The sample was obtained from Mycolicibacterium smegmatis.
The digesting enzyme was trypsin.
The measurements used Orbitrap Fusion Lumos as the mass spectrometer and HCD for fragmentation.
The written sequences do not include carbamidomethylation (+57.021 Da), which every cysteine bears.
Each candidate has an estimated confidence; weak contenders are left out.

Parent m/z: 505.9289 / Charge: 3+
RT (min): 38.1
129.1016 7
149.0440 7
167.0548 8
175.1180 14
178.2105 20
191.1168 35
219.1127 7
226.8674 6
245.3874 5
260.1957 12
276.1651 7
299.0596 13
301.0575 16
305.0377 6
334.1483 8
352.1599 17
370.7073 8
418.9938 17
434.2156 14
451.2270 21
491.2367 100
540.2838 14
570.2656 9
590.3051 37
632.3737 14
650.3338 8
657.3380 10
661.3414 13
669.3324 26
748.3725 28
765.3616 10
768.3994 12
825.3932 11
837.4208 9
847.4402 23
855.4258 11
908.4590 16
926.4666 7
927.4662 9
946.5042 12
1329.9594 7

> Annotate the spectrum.
ion	m/z
y1	175.1180
a2	191.1168
b2	219.1127
internal VDH	352.1599
y3	434.2156
internal VDHV	451.2270
y4	491.2367
b5	570.2656
y5	590.3051
y6	661.3414
b6	669.3324
y7	748.3725
b7	768.3994
b8-H2O	837.4208
y8	847.4402
b8	855.4258
b9-H2O	908.4590
b9	926.4666
y9	946.5042

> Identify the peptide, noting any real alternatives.
AFVDHVVSAVGMQR (confident)